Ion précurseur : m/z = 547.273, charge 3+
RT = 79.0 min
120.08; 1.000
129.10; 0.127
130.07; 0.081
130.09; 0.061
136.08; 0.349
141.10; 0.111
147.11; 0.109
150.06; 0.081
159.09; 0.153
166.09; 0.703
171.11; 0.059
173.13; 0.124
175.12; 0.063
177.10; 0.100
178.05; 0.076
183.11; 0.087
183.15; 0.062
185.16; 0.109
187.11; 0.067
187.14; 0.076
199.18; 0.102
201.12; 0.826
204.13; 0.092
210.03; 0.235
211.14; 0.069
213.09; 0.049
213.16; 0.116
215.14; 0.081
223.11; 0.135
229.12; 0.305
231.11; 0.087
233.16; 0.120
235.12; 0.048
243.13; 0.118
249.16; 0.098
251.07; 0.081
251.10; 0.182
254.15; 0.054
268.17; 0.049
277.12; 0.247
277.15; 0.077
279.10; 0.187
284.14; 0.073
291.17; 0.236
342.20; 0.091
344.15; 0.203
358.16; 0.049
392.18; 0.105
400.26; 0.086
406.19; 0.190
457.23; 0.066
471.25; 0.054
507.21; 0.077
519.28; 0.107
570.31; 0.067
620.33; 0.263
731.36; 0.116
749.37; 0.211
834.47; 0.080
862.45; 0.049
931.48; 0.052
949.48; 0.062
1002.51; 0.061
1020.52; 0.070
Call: DLDYLASLETLDSGK, secure, 99%
Chemical formula: C71H114N16O28 | Calculated monoisotopic mass: 1638.7988 Da | Cleavages seen: 13 of 14 | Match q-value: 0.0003 | Protein: Aldehyde dehydrogenase domain-containing protein (PLOB_00003961, A0ABN8Q9A4) | Location: 80-94
Peak assignments: 147.11 [y1 +K]; 204.13 [y2 +G]; 291.17 [y3 +S]; 406.19 [y4 +D]; 519.28 [y5 +L]; 620.33 [y6 +T]; 749.37 [y7 +E]; 862.45 [y8 +L]; 949.48 [y9 +S]; 1020.52 [y10 +A]; 229.12 [b2 +DL]; 344.15 [b3 +D]; 507.21 [b4 +Y]; 129.10 [y1-18]; 130.09 [y1-17]; 187.11 [y2-17]; 731.36 [y7-18]; 931.48 [y9-18]; 1002.51 [y10-18]; 201.12 [a2]; 392.18 [int. LDY]; 136.08 [Y immonium]

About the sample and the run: Biological source: Porites lobata. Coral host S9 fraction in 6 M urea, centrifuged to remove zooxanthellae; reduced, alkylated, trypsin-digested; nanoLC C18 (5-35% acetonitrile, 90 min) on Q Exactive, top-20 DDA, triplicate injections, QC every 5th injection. Experimental condition: material: coral fragment; extract: host S9 post-mitochondrial protein fraction, tryptic digest. Digestion protease: trypsin. The mass spectrometer used was Q Exactive, with HCD as the fragmentation method.